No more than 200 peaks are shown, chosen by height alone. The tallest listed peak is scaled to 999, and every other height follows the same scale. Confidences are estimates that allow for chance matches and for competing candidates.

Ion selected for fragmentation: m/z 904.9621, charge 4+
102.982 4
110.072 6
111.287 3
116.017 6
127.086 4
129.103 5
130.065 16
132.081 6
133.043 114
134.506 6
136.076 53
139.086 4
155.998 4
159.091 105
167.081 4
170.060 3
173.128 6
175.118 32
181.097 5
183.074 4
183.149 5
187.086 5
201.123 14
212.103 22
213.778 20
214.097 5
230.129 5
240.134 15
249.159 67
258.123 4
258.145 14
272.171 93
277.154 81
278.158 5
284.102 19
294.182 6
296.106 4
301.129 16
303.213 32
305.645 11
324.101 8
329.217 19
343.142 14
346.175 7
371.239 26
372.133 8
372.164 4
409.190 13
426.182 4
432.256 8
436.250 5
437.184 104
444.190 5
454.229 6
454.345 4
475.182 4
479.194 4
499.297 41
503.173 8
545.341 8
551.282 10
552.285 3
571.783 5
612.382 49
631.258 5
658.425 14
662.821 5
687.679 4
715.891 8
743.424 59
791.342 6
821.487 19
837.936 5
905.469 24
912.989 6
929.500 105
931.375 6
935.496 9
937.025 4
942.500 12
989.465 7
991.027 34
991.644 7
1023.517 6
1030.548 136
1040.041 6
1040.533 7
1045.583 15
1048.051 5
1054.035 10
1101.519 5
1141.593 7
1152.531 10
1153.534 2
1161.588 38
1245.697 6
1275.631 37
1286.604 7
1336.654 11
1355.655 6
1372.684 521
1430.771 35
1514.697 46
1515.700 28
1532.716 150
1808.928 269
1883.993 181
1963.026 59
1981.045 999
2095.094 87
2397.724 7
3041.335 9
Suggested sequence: VTGVTAEK(carb)C(cam)YLAWNPPLQDGGASISHYIIEKR 0.35
Assigned peaks: 1981.05 (y18); 1883.99 (y17); 133.04 (imm. C(cam)); 159.09 (imm. W); 437.18 (int C(cam)YL); 2095.09 (y19); 277.15 (int YL); 249.16 (int YL-CO); 1963.03 (y18-H2O); 136.08 (imm. Y); 1430.77 (y13); 991.03 (y18(2+)); 175.12 (y1); 303.21 (y2); 212.10 (int NP); 821.49 (y6); 301.13 (int WN); 1045.58 (y8); 240.13 (b3-H2O); 658.43 (y5); 258.15 (b3); 201.12 (b2); 942.50 (y17(2+)); 1336.65 (b12); 551.28 (int PPLQD); 1152.53 (b10); 715.89 (y13(2+)); 545.34 (y4); 324.10 (int C(cam)Y); 432.26 (y3); 989.47 (b9); 1245.70 (y10); 110.07 (imm. H); 454.23 (int PLQD); 173.13 (a2); 1048.05 (y19(2+)); 278.16 (int YL 13C); 230.13 (int AW-CO); 258.12 (int AW); 372.16 (int AWN); 296.11 (int C(cam)Y-CO); 552.29 (int PPLQD 13C); 1153.53 (b10 13C)

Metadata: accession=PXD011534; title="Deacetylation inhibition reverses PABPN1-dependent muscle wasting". Material from Mus musculus was analysed. Conditions of this sample: genotype: PABPN1 knockdown (shRNA); extract: acetyl-lysine peptide enrichment. The protease used was trypsin. The instrument used was Q Exactive.